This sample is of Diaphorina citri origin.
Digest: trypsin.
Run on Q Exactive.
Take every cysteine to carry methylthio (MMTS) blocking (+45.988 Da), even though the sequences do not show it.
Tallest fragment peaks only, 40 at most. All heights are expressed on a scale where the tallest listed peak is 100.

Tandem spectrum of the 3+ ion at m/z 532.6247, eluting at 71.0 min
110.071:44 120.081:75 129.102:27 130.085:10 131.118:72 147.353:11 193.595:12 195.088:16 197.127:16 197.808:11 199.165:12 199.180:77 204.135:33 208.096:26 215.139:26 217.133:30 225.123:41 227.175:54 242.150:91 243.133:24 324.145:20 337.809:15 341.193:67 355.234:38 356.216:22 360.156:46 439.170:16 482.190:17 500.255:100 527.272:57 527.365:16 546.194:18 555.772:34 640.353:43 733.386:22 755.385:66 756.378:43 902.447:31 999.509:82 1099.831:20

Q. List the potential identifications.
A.
1. LQLLEPFDIWHGK - 99%

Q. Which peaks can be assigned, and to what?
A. 500.26 (y8++), 242.15 (b2), 999.51 (y8), 199.18 (int LL-CO), 120.08 (imm F), 341.19 (y3), 755.39 (y6), 527.27 (y4), 227.18 (int LL), 360.16 (int PFD), 110.07 (imm H), 640.35 (y5), 225.12 (b2-NH3), 355.23 (b3), 555.77 (y9-H2O++), 204.14 (y2), 902.45 (y7), 129.10 (y1-H2O), 215.14 (int LE-CO), 243.13 (int LE), 733.39 (y12-NH3++), 356.22 (int LLE), 324.15 (int WH), 195.09 (int HG), 130.09 (y1-NH3)